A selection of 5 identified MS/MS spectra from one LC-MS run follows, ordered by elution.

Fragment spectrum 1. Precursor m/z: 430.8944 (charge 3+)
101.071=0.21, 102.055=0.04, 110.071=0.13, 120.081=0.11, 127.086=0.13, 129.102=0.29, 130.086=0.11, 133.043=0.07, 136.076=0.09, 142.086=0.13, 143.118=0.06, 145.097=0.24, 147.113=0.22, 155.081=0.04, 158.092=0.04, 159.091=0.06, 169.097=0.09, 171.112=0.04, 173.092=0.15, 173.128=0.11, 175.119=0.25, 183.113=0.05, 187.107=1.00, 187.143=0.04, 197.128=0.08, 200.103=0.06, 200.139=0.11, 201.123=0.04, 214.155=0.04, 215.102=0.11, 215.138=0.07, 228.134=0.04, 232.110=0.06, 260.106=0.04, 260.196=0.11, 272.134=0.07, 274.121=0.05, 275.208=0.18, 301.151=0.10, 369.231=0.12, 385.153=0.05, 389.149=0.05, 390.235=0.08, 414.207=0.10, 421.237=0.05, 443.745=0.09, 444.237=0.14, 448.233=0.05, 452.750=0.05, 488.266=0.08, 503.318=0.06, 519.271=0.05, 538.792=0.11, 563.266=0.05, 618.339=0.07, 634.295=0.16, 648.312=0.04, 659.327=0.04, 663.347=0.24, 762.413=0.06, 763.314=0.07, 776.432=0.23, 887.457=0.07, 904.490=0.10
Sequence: N[+0.9840]VTAQIC[+57.0215]IDKK
Match confidence: near certain
Next best: none
Molecular formula: C54H95N15O19S; Monoisotopic mass: 1289.6649 Da; Precursor error: -2.8 ppm; Measured neutral mass: 1289.661 Da; Order not shown by the fragments: N1-V2
Identified fragments: 101.071 is immonium Q, 129.102 is y1-H2O, 130.086 is y1-NH3, 133.043 is immonium C(cam), 145.097 is int TA-CO, 147.113 is y1, 155.081 is int TA-H2O, 173.092 is int TA, 173.128 is int VT-CO, 183.113 is int VT-H2O, 187.107 is a2, 200.103 is int AQ, 201.123 is int VT, 215.102 is b2, 274.121 is int IC[+57.0215], 275.208 is y2, 301.151 is int TAQ, 389.149 is int C[+57.0215]ID, 390.235 is y3, 443.745 is y7-H2O++, 444.237 is y7-NH3++, 452.750 is y7++, 488.266 is y8++, 503.318 is y4, 538.792 is y9++, 663.347 is y5, 776.432 is y6, 887.457 is y7-NH3, 904.490 is y7

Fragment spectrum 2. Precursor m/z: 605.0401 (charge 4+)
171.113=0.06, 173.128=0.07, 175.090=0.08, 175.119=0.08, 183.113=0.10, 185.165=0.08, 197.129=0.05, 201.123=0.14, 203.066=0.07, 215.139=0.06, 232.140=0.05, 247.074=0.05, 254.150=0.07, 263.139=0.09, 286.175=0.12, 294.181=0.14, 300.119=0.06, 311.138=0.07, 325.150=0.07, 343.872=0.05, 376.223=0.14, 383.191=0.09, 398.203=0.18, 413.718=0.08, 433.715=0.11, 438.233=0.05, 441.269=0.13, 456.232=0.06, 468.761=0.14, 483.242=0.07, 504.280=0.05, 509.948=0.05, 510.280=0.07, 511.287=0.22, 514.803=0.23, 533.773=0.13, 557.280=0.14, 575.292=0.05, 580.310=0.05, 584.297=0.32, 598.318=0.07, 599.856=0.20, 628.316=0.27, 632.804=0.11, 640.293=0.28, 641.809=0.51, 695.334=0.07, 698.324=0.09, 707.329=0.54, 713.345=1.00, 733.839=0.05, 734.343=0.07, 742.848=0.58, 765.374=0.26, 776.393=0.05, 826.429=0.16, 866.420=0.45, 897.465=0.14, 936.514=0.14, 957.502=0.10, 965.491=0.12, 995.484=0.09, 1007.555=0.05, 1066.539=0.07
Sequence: [+43.0058]-M[+15.9949]ASVGLSDIAMDTTVTHATSHGR
Match confidence: very likely
Next best: none
Molecular formula: C97H161N31O37S2; Monoisotopic mass: 2416.1111 Da; Precursor error: +8.3 ppm; Measured neutral mass: 2416.131 Da; Order not shown by the fragments: M1-I9, S20-H21
Identified fragments: 171.113 is int GL, 173.128 is int LS-CO, 175.119 is y1, 183.113 is int LS-H2O, 201.123 is int LS, 203.066 is int SD, 232.140 is y2, 247.074 is int MD, 383.191 is y7++, 433.715 is y8++, 456.232 is y4, 533.773 is y10++, 557.280 is y5, 575.292 is y11-H2O++, 584.297 is y11++, 628.316 is y6, 632.804 is y12-H2O++, 641.809 is y12++, 698.324 is y13-H2O++, 707.329 is y13++, 733.839 is y14-H2O++, 734.343 is y14-H2O++ iso1, 742.848 is y14++, 765.374 is y7, 866.420 is y8, 965.491 is y9, 1066.539 is y10

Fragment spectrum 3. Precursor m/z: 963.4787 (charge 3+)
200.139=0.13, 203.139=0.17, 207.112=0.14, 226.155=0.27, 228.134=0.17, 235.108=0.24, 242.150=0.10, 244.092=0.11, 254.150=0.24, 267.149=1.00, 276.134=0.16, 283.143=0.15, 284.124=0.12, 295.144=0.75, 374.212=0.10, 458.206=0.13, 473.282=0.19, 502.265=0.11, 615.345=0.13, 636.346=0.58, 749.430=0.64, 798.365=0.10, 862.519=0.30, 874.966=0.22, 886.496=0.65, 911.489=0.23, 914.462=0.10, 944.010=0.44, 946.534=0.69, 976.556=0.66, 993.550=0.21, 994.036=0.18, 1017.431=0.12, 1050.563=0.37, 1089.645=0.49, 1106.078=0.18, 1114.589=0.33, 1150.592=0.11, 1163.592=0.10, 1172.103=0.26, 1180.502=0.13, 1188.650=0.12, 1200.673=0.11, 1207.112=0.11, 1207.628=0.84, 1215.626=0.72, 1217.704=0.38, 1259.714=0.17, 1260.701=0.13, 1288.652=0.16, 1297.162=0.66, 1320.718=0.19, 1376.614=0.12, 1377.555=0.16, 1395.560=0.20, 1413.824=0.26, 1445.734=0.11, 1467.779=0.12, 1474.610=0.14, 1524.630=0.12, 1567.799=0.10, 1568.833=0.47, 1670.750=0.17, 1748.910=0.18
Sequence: FFYSDQNVDSRDPVQLNLLYVQAR via the M+1 peak
Match confidence: very likely
Next best: none
Molecular formula: C130H195N35O40; Monoisotopic mass: 2886.4301 Da; Measured neutral mass: 2887.414 Da (M+1 peak); Order not shown by the fragments: S10-D12, P13-V14, Q22-R24
Identified fragments: 200.139 is int VQ-CO, 228.134 is int VQ, 242.150 is int QL, 244.092 is int DQ, 267.149 is a2, 295.144 is b2, 374.212 is y3, 458.206 is b3, 473.282 is y4, 636.346 is y5, 749.430 is y6, 862.519 is y7, 886.496 is y15++, 944.010 is y16++, 976.556 is y8, 993.550 is y17++, 1050.563 is y18++, 1089.645 is y9, 1106.078 is y19-NH3++, 1114.589 is y19++, 1163.592 is y20-NH3++, 1172.103 is y20++, 1200.673 is y10-NH3, 1207.112 is y21-NH3++, 1215.626 is y21++, 1217.704 is y10, 1288.652 is y22-NH3++, 1297.162 is y22++, 1413.824 is y12, 1474.610 is b12, 1670.750 is b14

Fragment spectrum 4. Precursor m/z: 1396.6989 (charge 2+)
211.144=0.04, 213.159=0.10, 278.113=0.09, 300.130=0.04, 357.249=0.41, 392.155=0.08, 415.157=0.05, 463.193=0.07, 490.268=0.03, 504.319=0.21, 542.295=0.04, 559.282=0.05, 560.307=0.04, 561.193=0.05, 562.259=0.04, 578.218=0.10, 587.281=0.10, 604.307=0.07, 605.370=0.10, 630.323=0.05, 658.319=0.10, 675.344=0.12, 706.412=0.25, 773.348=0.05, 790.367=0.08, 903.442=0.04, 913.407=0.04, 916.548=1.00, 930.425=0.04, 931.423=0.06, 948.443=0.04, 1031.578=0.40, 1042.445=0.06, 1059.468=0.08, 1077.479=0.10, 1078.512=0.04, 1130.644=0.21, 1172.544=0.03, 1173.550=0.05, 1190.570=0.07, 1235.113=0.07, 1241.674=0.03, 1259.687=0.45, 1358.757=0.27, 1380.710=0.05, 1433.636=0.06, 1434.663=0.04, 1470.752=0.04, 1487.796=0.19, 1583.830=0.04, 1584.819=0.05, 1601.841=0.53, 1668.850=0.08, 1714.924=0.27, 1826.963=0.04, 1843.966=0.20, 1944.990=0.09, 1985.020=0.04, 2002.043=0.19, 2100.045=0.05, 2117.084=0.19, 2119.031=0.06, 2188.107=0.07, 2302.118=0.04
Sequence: IVYNNADGTEINEVEVDPITTFPLK via the M+1 peak
Match confidence: very likely
Next best: none
Molecular formula: C125H195N29O43; Monoisotopic mass: 2790.3964 Da; Measured neutral mass: 2791.383 Da (M+1 peak); Order not shown by the fragments: I1-V2, Y3-N4, G8-T9, P18-I19, P23-K25
Identified fragments: 211.144 is int PI, 213.159 is b2, 278.113 is int YN, 300.130 is int NNA, 357.249 is y3, 392.155 is int YNN, 415.157 is int NNAD, 463.193 is int YNNA, 490.268 is b4, 504.319 is y4, 560.307 is int PITTF, 587.281 is b5-NH3, 604.307 is b5, 605.370 is y5, 658.319 is b6-NH3, 675.344 is b6, 706.412 is y6, 773.348 is b7-NH3, 790.367 is b7, 916.548 is y8, 930.425 is b9-H2O, 931.423 is b9-NH3, 948.443 is b9, 1031.578 is y9, 1059.468 is b10-H2O, 1077.479 is b10, 1130.644 is y10, 1172.544 is b11-H2O, 1173.550 is b11-NH3, 1190.570 is b11, 1241.674 is y11-H2O, 1259.687 is y11, 1358.757 is y12, 1433.636 is b13, 1487.796 is y13, 1583.830 is y14-H2O, 1584.819 is y14-NH3, 1601.841 is y14, 1714.924 is y15, 1843.966 is y16, 1985.020 is y18-NH3, 2002.043 is y18, 2100.045 is y19-NH3, 2117.084 is y19, 2188.107 is y20, 2302.118 is y21

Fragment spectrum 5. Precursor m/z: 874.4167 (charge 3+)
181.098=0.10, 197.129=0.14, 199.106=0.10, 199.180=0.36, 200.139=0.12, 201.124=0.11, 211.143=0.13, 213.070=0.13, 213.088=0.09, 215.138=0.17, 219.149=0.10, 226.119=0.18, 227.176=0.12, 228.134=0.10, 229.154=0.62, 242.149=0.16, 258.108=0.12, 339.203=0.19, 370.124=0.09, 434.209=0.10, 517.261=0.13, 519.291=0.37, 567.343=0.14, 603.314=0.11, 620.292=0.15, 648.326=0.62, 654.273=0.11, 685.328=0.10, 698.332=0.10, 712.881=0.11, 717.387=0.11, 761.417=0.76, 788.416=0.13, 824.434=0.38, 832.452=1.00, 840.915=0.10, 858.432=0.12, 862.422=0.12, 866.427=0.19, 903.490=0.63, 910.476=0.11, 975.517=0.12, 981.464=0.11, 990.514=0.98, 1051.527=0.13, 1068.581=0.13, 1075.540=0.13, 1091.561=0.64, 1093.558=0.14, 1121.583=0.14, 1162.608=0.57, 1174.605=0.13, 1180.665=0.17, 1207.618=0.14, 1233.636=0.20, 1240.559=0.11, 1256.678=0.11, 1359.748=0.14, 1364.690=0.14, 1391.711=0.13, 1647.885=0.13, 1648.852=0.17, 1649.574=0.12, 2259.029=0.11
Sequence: QEELGDLVDKEMAATSAAIETATAR via the M+1 peak
Match confidence: very likely
Next best: none
Molecular formula: C108H182N30O43S; Monoisotopic mass: 2619.2698 Da; Measured neutral mass: 2620.228 Da (M+1 peak); Order not shown by the fragments: Q1-E2, E3-E11, T21-R25
Identified fragments: 258.108 is b2, 370.124 is b3-NH3, 519.291 is y5, 620.292 is b11-NH3++, 648.326 is y6, 654.273 is b6-H2O, 685.328 is b12-H2O++, 761.417 is y7, 832.452 is y8, 866.427 is b8-H2O, 903.490 is y9, 981.464 is b9-H2O, 990.514 is y10, 1091.561 is y11, 1162.608 is y12, 1233.636 is y13, 1364.690 is y14

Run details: Sample source (organism): Homo sapiens. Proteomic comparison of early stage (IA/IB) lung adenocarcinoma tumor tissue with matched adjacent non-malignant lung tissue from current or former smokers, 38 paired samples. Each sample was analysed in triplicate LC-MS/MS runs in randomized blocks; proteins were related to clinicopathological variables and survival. Experimental condition: material: lung tissue; clinical group: lung adenocarcinoma tumor; method: nanoLC-MS/MS, Q Exactive Plus, data-dependent, label-free. Proteolysis: trypsin. Ion dissociation was performed by HCD.